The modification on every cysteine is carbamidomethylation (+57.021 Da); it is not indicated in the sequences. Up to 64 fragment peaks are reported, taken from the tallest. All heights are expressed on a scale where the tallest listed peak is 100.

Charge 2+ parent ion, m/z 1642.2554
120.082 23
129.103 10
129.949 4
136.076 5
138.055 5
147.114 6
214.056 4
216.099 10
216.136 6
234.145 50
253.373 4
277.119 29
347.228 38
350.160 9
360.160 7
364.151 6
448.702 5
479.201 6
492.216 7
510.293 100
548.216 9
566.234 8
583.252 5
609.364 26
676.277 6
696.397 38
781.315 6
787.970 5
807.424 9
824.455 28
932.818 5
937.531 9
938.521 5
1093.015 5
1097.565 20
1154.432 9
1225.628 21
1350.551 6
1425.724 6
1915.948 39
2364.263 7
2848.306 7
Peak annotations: {"120.082": "immonium F", "129.103": "y1-H2O+", "136.076": "immonium Y", "147.114": "y1+", "216.099": "internal SQ", "216.136": "y2-H2O+", "234.145": "y2+", "277.119": "internal FE", "347.228": "y3+", "350.160": "b3+", "364.151": "internal FES", "479.201": "b4+", "510.293": "y4+", "548.216": "b5-H2O+", "566.234": "b5+", "609.364": "y5+", "676.277": "b6-H2O+", "696.397": "y6+", "781.315": "b7+", "807.424": "y7-NH3+", "824.455": "y7+", "937.531": "y8+", "1097.565": "y9+", "1154.432": "b10+", "1225.628": "y10+", "1350.551": "b12-H2O+", "1425.724": "y12+", "1915.948": "y16+"}
Top hit: AMFESQSEDELTPFDMSIQCIQSVYISK 99%
Elemental formula: C142H219N33O50S3
Matched intensity: 88%
Bond coverage: 17 of 27
Neutral mass: 3282.496 Da

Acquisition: This sample is of Homo sapiens origin. Conditions of this sample: material: cell line; strain: OVCA433. Enzyme: trypsin. Note that fragmentation was by HCD.